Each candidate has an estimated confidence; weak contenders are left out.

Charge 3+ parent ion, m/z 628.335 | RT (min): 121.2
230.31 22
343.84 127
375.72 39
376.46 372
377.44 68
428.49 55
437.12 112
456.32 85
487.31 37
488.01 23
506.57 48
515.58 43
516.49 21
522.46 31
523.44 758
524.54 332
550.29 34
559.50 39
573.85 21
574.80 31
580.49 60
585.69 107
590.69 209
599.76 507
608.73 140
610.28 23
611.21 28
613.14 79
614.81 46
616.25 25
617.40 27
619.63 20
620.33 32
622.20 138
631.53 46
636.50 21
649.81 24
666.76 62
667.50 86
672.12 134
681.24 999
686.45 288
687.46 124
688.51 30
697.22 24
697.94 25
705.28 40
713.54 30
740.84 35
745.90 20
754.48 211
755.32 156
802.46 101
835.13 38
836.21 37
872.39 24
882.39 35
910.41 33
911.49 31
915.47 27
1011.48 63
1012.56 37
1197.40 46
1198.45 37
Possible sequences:
- VDDVRPEVTWYFK[TMT6plex] (prob. 99%)
Elemental formula: C86[13C]4H132N19[15N]O24
Calculated mass: 1881.9828 Da
Bond coverage: 6 of 12
Protein: Prostaglandin F2 receptor negative regulator (Ptgfrn, Q9WV91)
Taxon: Mus musculus
Annotation: y3^2+ 343.84, y1 376.46, y1 13C 377.44, y4^2+ 437.12, y2 523.44, y2 13C 524.54, b10^2+ 599.76, b11-18^2+ 672.12, b11^2+ 681.24, y3 686.45, y3 13C 687.46, b12^2+ 754.48, y11^2+ 835.13, b8 910.41, b9 1011.48, b9 13C 1012.56

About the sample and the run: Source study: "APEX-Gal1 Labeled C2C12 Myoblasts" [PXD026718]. Material from Mus musculus was analysed. The study looks for cell-surface interaction partners of the glycan binding protein galectin-1 in mouse myoblasts, since these interactions influence myogenic differentiation. A proximity labeling (APEX) galectin-1 construct biotinylated nearby proteins, which were enriched on streptavidin and quantified by TMT-multiplexed LC-MS/MS. Recorded for this sample: strain: C2C12; material: myoblast cells; treatment: APEX-galectin-1 proximity labeling; extract: streptavidin enrichment of biotinylated proteins. Enzyme: trypsin. Instrument = Orbitrap Fusion; fragmentation = CID. Fragments were measured at unit resolution, so match them within 0.5 m/z.